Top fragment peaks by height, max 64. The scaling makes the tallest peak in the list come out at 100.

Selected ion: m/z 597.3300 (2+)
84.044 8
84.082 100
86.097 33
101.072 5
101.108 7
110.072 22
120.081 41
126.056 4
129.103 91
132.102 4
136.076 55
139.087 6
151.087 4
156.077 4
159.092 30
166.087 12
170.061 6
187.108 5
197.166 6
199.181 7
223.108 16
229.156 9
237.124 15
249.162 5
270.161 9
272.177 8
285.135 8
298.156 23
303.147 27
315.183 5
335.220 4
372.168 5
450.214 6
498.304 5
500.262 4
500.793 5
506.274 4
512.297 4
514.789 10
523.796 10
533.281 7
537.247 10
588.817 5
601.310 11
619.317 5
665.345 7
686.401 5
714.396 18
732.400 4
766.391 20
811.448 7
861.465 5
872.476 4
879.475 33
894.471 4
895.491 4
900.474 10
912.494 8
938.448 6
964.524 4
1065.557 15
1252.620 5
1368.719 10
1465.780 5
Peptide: KWLTKSFHF
Chance of being right: 0.99
PTMs: none; Calculated mass: 1192.6393 Da; Mass error: +5.1 ppm; Organism: Homo sapiens
Fragment annotation:
84.044 8 ?
84.082 100 immonium K-NH3
86.097 33 immonium L/I
101.072 5 ?
101.108 7 a_1
110.072 22 immonium H
120.081 41 immonium F
126.056 4 ?
129.103 91 ?
132.102 4 ?
136.076 55 ?
139.087 6 ?
151.087 4 ?
156.077 4 ?
159.092 30 immonium W
166.087 12 y_1
170.061 6 ?
187.108 5 ?
197.166 6 ?
199.181 7 ?
223.108 16 ?
229.156 9 ?
237.124 15 ?
249.162 5 ?
270.161 9 ?
272.177 8 ?
285.135 8 y_2-H2O
298.156 23 b_2-NH3
303.147 27 y_2
315.183 5 b_2
335.220 4 ?
372.168 5 int SFH
450.214 6 y_3
498.304 5 ?
500.262 4 int KSFH
500.793 5 ?
506.274 4 b_8-NH3++
512.297 4 ?
514.789 10 b_8++
523.796 10 ?
533.281 7 y_8++
537.247 10 y_4
588.817 5 parent-NH3++
601.310 11 ?
619.317 5 ?
665.345 7 y_5
686.401 5 ?
714.396 18 ?
732.400 4 ?
766.391 20 y_6
811.448 7 ?
861.465 5 y_7-H2O
872.476 4 ?
879.475 33 y_7
894.471 4 ?
895.491 4 ?
900.474 10 ?
912.494 8 ?
938.448 6 ?
964.524 4 ?
1065.557 15 y_8
1252.620 5 ?
1368.719 10 ?
1465.780 5 ?

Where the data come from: Derived from Homo sapiens. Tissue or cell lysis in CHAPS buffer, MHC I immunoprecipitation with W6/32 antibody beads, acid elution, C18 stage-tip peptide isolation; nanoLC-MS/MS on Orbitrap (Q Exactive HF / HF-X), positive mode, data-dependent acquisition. These are peptides measured without any protease digest.